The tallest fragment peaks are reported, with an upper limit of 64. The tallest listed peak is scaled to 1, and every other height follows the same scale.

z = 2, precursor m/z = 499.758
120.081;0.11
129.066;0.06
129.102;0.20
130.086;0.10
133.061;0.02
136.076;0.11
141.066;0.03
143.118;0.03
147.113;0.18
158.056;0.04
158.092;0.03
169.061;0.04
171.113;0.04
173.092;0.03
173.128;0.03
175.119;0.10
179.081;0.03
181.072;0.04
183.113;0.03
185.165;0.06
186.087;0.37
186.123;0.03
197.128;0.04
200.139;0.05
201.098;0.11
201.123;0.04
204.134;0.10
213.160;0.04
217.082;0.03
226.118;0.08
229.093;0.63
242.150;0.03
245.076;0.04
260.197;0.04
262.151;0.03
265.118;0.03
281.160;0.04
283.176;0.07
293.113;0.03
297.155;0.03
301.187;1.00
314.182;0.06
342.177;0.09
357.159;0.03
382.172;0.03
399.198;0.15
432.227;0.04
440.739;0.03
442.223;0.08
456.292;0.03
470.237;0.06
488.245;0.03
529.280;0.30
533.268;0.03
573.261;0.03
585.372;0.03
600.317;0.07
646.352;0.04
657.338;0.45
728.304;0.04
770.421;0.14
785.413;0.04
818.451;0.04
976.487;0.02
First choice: [Carbamyl]-GQIGAPMPGK
Posterior probability: 0.90
Modified residues: carbamylation on the N-terminus | Chemical formula: C42H71N13O13S | Calculated monoisotopic mass: 997.5015 Da | Share of listed intensity explained: 68% | Bonds covered: 8 of 9 | Precursor neutral mass: 997.501 Da
Ions assigned: 129.066 is int. GA, 129.102 is y_1-H2O, 130.086 is y_1-NH3, 143.118 is int. IG-CO, 147.113 is y_1, 171.113 is int. IG, 186.123 is y_2-H2O, 201.098 is a_2, 204.134 is y_2, 226.118 is int. GAP, 229.093 is b_2, 242.150 is int. QI, 283.176 is y_3-H2O, 301.187 is y_3, 314.182 is a_3, 342.177 is b_3, 357.159 is int. GAPM, 382.172 is b_4-NH3, 399.198 is b_4, 432.227 is y_4, 470.237 is b_5, 529.280 is y_5, 600.317 is y_6, 657.338 is y_7, 770.421 is y_8

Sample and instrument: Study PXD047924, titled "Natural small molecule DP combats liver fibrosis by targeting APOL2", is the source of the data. Taxon: Homo sapiens. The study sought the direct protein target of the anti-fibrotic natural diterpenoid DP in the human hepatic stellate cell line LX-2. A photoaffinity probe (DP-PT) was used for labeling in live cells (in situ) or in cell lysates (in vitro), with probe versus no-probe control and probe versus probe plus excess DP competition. The sample: strain: LX-2; material: hepatic stellate cells (live-cell labeling); comparison: 20 µM DP-PT probe versus 20 µM DP-PT probe plus 100 µM DP. The peptides result from digestion with trypsin. Acquisition details: instrument Q Exactive, fragmentation HCD.